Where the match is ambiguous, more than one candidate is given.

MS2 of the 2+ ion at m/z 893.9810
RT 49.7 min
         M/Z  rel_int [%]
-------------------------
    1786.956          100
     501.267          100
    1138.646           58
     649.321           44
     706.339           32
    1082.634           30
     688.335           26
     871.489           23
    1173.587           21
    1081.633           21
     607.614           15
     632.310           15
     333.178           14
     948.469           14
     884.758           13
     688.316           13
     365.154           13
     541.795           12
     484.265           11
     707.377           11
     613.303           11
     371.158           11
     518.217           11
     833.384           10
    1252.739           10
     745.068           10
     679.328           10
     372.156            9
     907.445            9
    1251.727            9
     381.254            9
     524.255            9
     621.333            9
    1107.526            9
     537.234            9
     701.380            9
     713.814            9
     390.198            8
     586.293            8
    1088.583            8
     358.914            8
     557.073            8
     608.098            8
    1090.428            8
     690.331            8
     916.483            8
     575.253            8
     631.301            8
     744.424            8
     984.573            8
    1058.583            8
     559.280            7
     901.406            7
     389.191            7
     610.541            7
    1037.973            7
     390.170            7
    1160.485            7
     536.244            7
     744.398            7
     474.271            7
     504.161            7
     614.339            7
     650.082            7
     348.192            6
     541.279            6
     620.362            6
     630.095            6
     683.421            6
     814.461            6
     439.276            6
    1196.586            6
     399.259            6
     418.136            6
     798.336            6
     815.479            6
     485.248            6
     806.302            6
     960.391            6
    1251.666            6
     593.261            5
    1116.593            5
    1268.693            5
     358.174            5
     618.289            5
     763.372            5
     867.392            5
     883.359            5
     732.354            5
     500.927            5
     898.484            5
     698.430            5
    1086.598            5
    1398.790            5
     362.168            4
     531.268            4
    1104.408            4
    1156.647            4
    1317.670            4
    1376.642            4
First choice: TAESFLGPIGLSIPAGEK 0.99
PTMs: none
Elemental formula: C81H131N19O26
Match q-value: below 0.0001
Source protein: Peptidase, M20/M25/M40 family (BruAb1_0118, Q57FQ0)
Observed mass: 1785.947 Da
Fragment matches: [(333.178, "y3+"), (348.192, "int(SFL)"), (371.158, "b4-H2O+"), (501.267, "y5+"), (518.217, "b5-H2O+"), (536.244, "b5+"), (631.301, "b6-H2O+"), (649.321, "b6+"), (688.335, "b7-H2O+"), (701.380, "y7+"), (706.339, "b7+"), (814.461, "y8+"), (871.489, "y9+"), (898.484, "b9-H2O+"), (916.483, "b9+"), (984.573, "y10+"), (1058.583, "a11+"), (1081.633, "y11+"), (1086.598, "b11+"), (1138.646, "y12+"), (1251.727, "y13+"), (1252.739, "y13+ 13C"), (1268.693, "b13-H2O+"), (1398.790, "y14+"), (1786.956, "precursor+")]

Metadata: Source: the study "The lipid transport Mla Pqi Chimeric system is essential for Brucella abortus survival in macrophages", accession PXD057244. The sample material stems from Brucella abortus. Recorded for this sample: material: cell lysate; extract: Strep-tag affinity pull-down of MpcA (MagStrep XT beads). Digestion protease: trypsin. The data come from timsTOF Pro.